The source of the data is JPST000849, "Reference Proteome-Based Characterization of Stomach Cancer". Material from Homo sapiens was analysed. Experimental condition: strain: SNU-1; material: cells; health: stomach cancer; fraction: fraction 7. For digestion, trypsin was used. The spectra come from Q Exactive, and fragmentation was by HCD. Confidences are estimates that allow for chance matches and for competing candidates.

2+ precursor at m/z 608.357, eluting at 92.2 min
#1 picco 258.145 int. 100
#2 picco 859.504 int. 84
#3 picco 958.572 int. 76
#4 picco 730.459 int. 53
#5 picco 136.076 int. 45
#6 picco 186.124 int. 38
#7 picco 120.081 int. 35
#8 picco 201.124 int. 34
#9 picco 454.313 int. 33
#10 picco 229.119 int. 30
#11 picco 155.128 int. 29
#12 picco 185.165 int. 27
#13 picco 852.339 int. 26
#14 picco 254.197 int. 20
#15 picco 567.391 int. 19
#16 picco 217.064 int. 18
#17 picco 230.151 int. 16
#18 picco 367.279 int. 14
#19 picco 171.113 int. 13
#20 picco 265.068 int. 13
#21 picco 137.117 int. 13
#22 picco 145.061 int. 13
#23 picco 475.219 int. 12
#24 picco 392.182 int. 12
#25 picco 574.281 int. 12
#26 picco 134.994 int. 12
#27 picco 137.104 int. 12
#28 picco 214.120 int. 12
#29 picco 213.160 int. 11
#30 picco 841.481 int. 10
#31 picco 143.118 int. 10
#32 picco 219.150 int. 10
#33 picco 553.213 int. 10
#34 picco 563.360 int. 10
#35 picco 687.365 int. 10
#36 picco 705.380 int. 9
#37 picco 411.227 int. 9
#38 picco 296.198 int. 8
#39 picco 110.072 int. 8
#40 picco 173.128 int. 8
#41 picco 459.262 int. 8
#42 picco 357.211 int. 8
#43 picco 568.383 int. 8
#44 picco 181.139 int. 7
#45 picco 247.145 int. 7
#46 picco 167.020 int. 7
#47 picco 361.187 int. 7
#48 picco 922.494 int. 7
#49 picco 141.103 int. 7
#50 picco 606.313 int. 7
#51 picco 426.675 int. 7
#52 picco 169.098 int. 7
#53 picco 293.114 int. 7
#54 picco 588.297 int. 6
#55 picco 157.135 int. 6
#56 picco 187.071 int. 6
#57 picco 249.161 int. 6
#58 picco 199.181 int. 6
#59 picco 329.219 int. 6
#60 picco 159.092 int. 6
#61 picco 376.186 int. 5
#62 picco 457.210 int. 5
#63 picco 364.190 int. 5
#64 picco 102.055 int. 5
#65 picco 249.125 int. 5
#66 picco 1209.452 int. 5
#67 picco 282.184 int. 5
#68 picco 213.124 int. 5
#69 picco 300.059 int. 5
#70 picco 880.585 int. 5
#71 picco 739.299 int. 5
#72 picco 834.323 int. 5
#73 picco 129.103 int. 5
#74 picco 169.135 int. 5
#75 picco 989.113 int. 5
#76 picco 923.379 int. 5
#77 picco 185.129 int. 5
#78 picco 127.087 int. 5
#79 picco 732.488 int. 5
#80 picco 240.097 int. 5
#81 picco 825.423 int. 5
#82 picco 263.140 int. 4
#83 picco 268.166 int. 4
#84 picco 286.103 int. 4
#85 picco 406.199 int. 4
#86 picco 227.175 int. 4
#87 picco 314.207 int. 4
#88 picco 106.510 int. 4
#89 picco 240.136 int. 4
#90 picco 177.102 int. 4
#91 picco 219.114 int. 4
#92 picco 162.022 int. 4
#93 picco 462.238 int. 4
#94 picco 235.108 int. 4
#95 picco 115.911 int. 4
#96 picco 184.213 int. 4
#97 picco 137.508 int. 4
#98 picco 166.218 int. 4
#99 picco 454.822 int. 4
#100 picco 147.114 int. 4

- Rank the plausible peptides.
  SGIVEYLSLVK[+8.0142] (confident, 99%)

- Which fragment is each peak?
  155.128,y_1
254.197,y_2
367.279,y_3
454.313,y_4
567.391,y_5
730.459,y_6
859.504,y_7
958.572,y_8
145.061,b_2
258.145,b_3
357.211,b_4
137.117,y_1-H2O
841.481,y_7-H2O
240.136,b_3-H2O
230.151,a_3
329.219,a_4
143.118,GI-CO internal
171.113,GI internal
173.128,LS-CO internal
185.165,IV-CO internal
201.124,LS internal
213.160,IV internal
229.119,VE internal
293.114,EY internal
296.198,LSL-H2O internal
314.207,LSL internal
364.190,YLS internal
392.182,VEY internal
406.199,EYL internal
102.055,imm. E
136.076,imm. Y

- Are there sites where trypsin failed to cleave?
  No.

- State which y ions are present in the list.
  y1, y2, y3, y4, y5, y6, y7 and y8.

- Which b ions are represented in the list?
  b2, b3 and b4.

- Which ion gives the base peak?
  The peak at m/z 258.145 is assigned to b_3, which represents the first 3 residues (SGI), charge 1+.